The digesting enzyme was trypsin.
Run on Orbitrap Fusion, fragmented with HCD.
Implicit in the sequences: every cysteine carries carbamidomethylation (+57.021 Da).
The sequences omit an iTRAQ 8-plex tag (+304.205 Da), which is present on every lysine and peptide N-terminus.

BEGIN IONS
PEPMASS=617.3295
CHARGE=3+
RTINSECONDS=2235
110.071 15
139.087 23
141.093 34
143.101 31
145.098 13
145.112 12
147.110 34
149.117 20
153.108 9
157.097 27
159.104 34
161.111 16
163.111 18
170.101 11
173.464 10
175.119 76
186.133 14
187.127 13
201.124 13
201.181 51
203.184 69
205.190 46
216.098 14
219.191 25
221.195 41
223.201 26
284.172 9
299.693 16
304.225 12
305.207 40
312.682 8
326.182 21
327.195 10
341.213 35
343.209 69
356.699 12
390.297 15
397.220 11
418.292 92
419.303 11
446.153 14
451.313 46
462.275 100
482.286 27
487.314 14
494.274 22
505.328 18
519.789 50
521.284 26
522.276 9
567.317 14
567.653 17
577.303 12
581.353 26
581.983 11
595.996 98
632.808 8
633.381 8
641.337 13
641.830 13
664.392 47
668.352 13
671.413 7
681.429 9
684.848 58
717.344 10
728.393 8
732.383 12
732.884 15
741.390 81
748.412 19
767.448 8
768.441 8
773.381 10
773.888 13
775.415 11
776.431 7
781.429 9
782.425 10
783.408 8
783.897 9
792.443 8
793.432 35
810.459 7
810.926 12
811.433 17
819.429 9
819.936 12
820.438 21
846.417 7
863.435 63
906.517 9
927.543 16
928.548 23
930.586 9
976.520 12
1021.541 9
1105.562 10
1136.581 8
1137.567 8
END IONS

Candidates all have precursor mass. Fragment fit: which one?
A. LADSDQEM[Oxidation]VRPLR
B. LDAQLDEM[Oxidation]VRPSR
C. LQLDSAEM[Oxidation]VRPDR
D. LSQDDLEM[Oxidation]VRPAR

Best fit: D
Looking at matched b and y ions, we get 2 for A, 2 for B, 3 for C and 11 for D.

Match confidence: 0.99
Explained peaks: y(8)-CH4SO(2+) = 462.275; p-CH4SO(3+) = 595.996; b(1) = 418.292; y(1) = 175.119; y(3) = 343.209; b(5) = 863.435; y(4)-NH3 = 482.286; y(5)-NH3 = 581.353; y(8)(2+) = 494.274; y(3)-NH3 = 326.182; b(4) = 748.412; b(2) = 505.328; y(5)(2+) = 299.693; a(1) = 390.297; int SQDD = 446.153; b(2)-H2O = 487.314; b(6) = 976.520; b(7) = 1105.562; b(3) = 633.381; y(6)-NH3 = 728.393; y(7)-CH4SO = 810.459; b(5)-NH3 = 846.417